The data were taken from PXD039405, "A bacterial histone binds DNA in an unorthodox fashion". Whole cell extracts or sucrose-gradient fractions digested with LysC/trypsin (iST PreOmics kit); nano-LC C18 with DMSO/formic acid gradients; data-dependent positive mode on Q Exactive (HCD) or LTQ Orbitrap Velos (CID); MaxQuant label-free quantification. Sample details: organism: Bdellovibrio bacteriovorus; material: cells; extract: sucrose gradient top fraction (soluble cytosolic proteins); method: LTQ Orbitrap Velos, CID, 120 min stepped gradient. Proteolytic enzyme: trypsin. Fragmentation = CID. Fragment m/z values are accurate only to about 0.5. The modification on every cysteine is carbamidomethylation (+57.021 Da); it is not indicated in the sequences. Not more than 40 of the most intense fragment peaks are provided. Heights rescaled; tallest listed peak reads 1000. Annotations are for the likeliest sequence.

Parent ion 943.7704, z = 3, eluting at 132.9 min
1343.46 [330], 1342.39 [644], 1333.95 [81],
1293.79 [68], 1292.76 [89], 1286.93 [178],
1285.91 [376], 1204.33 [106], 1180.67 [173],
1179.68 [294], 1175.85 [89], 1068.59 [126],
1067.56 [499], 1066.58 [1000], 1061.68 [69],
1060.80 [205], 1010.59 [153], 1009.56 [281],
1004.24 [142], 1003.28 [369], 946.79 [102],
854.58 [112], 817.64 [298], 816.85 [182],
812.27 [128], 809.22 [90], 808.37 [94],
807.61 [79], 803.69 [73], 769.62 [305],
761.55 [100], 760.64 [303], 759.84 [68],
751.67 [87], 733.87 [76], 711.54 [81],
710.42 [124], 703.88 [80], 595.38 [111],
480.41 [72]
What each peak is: y4+ 480.41 | y5+ 595.38 | y6+ 710.42 | y9+ 1009.56 | y10+ 1066.58 | y11+ 1179.68 | y12+ 1292.76 | b13++ 733.87 | b14++ 769.62 | b18++ 946.79 | b19++ 1003.28 | b20++ 1060.80 | b22++ 1175.85 | b23++ 1204.33 | b24++ 1285.91 | b25++ 1342.39 | y7-NH3+ 808.37 | b14-H2O++ 760.64 | b15-H2O++ 816.85 | y9+ iso1 1010.59 | y10+ iso1 1067.56 | y11+ iso1 1180.67 | y12+ iso1 1293.79
Shortlist:
- MNGFSEEEERAADALIGAIDDDGYIK (prob. 0.99)
Modifications: none | Elemental formula: C120H185N31O46S | Monoisotopic mass: 2828.2811 Da | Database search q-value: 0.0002